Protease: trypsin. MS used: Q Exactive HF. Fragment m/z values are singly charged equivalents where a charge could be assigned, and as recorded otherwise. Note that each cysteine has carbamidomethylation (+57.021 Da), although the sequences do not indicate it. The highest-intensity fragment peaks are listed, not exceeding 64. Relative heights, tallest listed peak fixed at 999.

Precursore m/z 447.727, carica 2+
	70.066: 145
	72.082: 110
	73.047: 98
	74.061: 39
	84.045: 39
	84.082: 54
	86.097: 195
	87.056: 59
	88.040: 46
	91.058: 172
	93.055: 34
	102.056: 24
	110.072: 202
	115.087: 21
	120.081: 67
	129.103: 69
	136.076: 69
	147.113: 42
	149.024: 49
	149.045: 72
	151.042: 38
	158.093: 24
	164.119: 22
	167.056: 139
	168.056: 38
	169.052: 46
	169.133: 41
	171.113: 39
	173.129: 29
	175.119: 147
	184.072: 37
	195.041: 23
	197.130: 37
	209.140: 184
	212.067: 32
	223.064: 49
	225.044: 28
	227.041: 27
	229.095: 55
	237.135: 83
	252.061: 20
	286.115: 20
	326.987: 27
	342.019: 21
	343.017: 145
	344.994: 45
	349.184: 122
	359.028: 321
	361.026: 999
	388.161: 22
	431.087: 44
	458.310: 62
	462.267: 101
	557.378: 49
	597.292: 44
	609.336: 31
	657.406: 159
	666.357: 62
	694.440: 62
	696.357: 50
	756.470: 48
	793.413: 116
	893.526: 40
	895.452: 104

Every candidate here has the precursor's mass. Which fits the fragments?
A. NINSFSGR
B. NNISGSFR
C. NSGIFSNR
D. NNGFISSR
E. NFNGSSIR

Answer: D
The b and y ions that match come to 1 for A, 3 for B, 1 for C, 7 for D and 2 for E.

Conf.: 0.99
Labelled peaks: 86.097 [imm L/I] | 87.056 [a1] | 120.081 [imm F] | 158.093 [y1-NH3] | 175.119 [y1] | 212.067 [b2-NH3] | 229.095 [b2] | 286.115 [b3] | 349.184 [y3] | 462.267 [y4] | 609.336 [y5] | 666.357 [y6]